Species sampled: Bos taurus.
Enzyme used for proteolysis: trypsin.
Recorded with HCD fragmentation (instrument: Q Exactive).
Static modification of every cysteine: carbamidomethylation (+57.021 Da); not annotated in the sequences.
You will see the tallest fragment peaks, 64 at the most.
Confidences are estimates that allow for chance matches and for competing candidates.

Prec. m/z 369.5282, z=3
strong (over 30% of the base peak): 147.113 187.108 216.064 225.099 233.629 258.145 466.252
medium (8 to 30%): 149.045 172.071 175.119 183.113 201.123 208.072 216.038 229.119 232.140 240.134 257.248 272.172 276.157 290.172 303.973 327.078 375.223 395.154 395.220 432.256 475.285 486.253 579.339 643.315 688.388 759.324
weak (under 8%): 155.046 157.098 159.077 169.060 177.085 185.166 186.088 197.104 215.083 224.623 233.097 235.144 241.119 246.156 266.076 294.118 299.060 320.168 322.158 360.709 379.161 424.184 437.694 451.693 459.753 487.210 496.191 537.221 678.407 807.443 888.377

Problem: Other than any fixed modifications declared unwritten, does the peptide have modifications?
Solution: Modifications to report: none.

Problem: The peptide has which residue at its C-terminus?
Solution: Arginine, symbol R.

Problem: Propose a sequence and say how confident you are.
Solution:
  NGQEVLPHGR | near certain

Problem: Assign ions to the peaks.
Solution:
  155.05 b2-NH3+
  172.07 b2+
  175.12 y1+
  232.14 y2+
  233.63 y4++
  290.17 y5++
  395.22 y7-H2O++
  466.25 y4+
  579.34 y5+
  678.41 y6+
  807.44 y7+